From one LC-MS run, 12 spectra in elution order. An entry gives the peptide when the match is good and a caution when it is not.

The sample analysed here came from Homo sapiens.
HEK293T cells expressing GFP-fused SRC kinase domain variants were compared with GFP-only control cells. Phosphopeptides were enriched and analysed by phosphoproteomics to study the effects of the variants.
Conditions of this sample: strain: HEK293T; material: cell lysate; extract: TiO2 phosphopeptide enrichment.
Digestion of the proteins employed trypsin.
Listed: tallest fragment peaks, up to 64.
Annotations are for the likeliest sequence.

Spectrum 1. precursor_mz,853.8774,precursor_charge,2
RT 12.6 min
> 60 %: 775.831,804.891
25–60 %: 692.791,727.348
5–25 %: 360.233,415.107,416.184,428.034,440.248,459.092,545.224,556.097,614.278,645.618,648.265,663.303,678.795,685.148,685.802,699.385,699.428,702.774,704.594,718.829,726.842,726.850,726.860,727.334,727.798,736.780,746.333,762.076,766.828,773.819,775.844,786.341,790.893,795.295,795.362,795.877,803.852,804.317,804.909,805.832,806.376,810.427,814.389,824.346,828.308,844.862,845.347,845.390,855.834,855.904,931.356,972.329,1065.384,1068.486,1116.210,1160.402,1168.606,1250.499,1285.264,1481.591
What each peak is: p-H3PO4^2 (804.891), y15^2 (775.831), y7 (699.385), p-H2O^2 (844.862), y15-H3PO4^2 (726.842), y15-H2O^2 (766.828), y3 (360.233), y12-H3PO4^2 (614.278), b11 (1065.384), y8-H2O (810.427)
Match: GVPAGNS[Phospho]DTEGGQPGRK (0.60) / GVPAGNSDT[Phospho]EGGQPGRK (0.30)
Localization is not certain.

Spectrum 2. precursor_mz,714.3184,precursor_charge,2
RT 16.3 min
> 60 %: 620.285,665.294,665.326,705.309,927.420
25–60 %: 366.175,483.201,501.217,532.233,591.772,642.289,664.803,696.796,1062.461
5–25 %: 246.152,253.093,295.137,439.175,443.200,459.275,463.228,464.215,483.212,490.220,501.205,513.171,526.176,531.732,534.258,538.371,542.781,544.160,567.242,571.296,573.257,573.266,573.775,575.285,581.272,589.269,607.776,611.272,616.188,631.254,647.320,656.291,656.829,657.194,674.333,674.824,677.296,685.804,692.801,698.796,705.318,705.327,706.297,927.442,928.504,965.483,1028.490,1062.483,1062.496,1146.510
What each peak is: p-H3PO4^2 (665.326), b3 (366.175), y10 (1062.461), b2 (253.093), p-H2O^2 (705.318), y9^2 (483.212), y10^2 (531.732), b4 (463.228)
Match: DHLPPPSSAS[Phospho]PSR (0.40) / DHLPPPSS[Phospho]ASPSR (0.15) / DHLPPPSSASPS[Phospho]R (0.15) / DHLPPPS[Phospho]SASPSR (0.15)
Localization is not certain.

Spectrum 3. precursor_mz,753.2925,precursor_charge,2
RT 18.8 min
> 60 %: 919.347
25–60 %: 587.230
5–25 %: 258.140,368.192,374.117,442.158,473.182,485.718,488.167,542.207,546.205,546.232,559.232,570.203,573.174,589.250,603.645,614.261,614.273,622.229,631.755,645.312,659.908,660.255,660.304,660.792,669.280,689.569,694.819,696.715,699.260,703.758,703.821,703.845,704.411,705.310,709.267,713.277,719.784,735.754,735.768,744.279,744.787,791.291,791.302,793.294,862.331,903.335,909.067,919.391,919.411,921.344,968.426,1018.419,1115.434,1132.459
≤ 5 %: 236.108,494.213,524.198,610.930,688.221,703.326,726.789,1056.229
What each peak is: y7 (919.347), b5 (587.230), b4 (488.167), a5 (559.232), b5-NH3 (570.203), y5 (791.291), y8 (1018.419), y4 (660.255), p-NH3^2 (744.787), b3 (374.117), p-H2O^2 (744.279), y9 (1132.459), y9-NH3 (1115.434), y6 (862.331), y3 (546.205)
Match: DEENVGAMNQY[Phospho]R (0.99)

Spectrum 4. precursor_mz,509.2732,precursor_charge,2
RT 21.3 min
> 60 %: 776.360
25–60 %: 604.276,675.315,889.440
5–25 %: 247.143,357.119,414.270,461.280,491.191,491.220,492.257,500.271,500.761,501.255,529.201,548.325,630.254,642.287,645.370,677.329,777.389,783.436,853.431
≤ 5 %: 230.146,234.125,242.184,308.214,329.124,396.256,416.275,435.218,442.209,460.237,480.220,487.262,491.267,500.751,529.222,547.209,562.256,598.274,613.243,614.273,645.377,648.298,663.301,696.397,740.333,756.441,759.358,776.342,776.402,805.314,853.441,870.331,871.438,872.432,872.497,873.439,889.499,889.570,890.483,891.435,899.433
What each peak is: y6 (776.360), y4 (604.276), y5 (675.315), y7 (889.440), y3 (491.191), p-H2O^2 (500.271), p-NH3^2 (500.761), LY[Phospho] internal (357.119), b7-H2O (853.431), b4 (414.270), b4-H2O (396.256), b2 (242.184), y7-NH3 13C (873.439), y2-H2O (230.146), y7-NH3 (872.432), LY[Phospho]-CO internal (329.124), b7 (871.438)
Match: KLTALY[Phospho]TK (0.99)

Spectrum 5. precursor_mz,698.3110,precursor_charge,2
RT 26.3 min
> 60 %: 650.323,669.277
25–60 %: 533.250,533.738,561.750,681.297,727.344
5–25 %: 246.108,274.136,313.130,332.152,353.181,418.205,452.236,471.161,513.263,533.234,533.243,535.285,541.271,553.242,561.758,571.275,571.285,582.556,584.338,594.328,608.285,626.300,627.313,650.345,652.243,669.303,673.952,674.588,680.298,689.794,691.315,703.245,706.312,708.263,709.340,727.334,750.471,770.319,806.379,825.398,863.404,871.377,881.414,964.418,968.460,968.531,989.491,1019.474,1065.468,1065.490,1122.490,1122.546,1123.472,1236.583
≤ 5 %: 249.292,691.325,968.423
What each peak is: y5 (669.277), y10^2 (561.750), b7 (727.344), y5-NH3 (652.243), y6 (770.319), GPPT internal (353.181), y10 (1122.490), p-NH3^2 (689.794), y9 (1065.468), y9^2 (533.243), b8-H2O (806.379), b3-H2O (313.130), y10-NH3^2 (553.242), b6 (626.300), b7-H2O (709.340), b9 (881.414), b9-H2O (863.404), y7 (871.377), b6-H2O (608.285), y8 (968.423)
Match: C[Carbamidomethyl]LGPPTTPGPY[Phospho]R (0.99)

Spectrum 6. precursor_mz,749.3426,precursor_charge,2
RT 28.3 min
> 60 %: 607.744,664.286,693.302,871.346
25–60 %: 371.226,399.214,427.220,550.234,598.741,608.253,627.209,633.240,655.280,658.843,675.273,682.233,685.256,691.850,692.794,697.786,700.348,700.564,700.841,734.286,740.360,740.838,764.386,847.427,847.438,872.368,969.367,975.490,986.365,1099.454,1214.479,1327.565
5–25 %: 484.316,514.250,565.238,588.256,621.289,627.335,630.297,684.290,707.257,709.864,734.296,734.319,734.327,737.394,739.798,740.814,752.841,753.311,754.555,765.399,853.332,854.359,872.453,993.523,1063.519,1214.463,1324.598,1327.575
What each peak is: y10^2 (664.286), y6 (871.346), y9^2 (607.744), y11^2 13C (693.302), p-H3PO4^2 (700.348), y11^2 (692.794), y4 (633.240), b7 (764.386), y5 (734.286), y9 (1214.479), y9-H2O^2 (598.741), y7 (986.365), y8^2 (550.234), y8 (1099.454), y10-H2O^2 (655.280), b9-H2O (975.490), b8-H2O (847.427), y10 (1327.565), y6-H2O (853.332), b6 (627.335), y11-NH3^2 (684.290), b10-NH3 (1063.519)
Match: IGIDIDHTQSY[Phospho]R (0.99)

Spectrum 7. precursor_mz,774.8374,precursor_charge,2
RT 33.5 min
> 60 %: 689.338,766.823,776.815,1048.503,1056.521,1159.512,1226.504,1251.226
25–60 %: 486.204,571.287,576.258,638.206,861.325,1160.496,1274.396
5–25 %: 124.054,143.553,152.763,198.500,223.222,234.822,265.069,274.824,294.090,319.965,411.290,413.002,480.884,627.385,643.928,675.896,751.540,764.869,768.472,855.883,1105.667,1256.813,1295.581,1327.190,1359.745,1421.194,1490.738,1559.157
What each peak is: y6 (689.338), y9 (1159.512), y5 (576.258), b4-H2O (486.204)
Match: EM[Oxidation]LNLY[Phospho]IENEGK (0.90)

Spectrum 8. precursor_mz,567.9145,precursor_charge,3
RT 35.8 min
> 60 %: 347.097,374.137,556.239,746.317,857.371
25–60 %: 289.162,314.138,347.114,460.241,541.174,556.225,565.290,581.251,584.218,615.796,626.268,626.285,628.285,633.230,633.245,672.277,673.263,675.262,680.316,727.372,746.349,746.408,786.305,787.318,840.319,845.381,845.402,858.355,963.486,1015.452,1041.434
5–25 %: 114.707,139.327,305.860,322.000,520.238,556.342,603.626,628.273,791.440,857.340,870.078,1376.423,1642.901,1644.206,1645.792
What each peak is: b3 (347.097), y5 (746.317), y2 (289.162), b5-H2O (541.174), y4 (633.245), b7 (786.305), b8-NH3 (840.319), b6 (672.277), y6 (845.402), b8 (857.340)
Match: C[Carbamidomethyl]ADPDLNAVLY[Phospho]TNR (0.98)

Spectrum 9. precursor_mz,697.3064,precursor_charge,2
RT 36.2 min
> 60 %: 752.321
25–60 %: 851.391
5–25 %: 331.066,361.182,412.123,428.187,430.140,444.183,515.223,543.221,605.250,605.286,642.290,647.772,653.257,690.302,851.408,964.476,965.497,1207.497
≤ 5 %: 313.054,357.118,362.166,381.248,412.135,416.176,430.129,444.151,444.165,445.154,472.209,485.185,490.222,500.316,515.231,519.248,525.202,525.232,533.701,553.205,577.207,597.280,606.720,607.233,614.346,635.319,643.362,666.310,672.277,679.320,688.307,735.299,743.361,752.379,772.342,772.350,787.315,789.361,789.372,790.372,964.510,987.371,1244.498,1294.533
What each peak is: y6 (752.321), y7 (851.391), b4 (543.221), y5 (605.250), y8 (964.476), b5 (642.290), b3 (430.140), y10^2 (647.772), a4 (515.223), b3-H2O (412.123), SY[Phospho] internal (331.066), y9 (1207.497), y3 (361.182), y4-H2O (472.209), y10 (1294.533), p-H2O^2 (688.307), y6-NH3 (735.299), b4-H2O (525.202), y4 (490.222), SY[Phospho]L internal (444.151), b6 (789.361), Y[Phospho]L internal (357.118)
Match: VSY[Phospho]LVFDEADR (0.99)

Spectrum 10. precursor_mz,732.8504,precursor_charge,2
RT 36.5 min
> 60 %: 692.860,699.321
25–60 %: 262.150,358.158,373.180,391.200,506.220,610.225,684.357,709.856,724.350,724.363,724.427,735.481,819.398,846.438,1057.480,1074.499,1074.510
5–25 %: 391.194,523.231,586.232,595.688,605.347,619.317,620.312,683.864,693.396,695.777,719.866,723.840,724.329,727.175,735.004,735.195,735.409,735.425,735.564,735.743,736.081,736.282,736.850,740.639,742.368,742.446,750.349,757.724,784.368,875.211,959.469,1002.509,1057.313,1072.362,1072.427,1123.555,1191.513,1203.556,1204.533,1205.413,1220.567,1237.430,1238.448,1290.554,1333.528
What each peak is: b5 (699.321), y4 (506.220), b8 (1074.499), y2 (262.150), y3-H2O (373.180), LDE internal (358.158), b8-NH3 (1057.480), p-H2O^2 (723.840), p-NH3^2 (724.329), p-H3PO4^2 (683.864), y9-H2O (1191.513), y3 (391.194), b7 (959.469), b9 (1203.556), b4 (586.232), b10 (1290.554)
Match: RVY[Phospho]SLFLDESR (0.98)

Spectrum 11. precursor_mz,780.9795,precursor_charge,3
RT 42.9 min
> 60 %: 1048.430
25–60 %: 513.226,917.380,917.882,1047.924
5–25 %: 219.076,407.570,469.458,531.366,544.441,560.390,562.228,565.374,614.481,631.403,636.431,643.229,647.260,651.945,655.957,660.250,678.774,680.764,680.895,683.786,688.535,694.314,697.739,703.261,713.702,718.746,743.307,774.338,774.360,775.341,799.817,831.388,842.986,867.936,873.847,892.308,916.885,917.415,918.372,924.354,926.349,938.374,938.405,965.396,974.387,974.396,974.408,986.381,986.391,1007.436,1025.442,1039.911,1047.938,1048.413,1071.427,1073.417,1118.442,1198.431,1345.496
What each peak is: y17^2 13C (1048.430), y15^2 13C2 (917.882), y17^2 (1047.924), y15^2 13C (917.380), y15^2 (916.885), y13^2 (799.817), a2 (219.076), y16-H2O^2 (965.396), b8 (986.381), b9 (1073.417), y16^2 (974.396), y6 (774.338)
Match: DMFDPHGWSEDSYY[Phospho]EALAK (0.80) / DMFDPHGWSEDSY[Phospho]YEALAK (0.05)
Localization is not certain.

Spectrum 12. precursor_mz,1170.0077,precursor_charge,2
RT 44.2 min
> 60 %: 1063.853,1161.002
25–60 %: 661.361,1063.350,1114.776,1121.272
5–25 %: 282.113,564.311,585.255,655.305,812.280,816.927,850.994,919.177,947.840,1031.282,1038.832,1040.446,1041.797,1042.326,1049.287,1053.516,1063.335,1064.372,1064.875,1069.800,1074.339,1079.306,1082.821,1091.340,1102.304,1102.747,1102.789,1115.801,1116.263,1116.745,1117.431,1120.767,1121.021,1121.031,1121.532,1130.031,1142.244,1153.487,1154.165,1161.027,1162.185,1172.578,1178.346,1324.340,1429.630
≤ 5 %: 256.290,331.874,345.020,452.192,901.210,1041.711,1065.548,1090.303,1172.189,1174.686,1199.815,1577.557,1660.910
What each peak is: p-H2O^2 (1161.002), y5 (661.361), p-H3PO4^2 13C (1121.532), p-H3PO4^2 (1121.021), y17-NH3^2 (1040.446), y4 (564.311)
Match: ELS[Phospho]NSPLRENSFGS[Phospho]PLEFR (0.25) / ELSNS[Phospho]PLRENSFGS[Phospho]PLEFR (0.20) / ELSNSPLRENS[Phospho]FGS[Phospho]PLEFR (0.05) / another sequence or form (0.50)
Localization is not certain.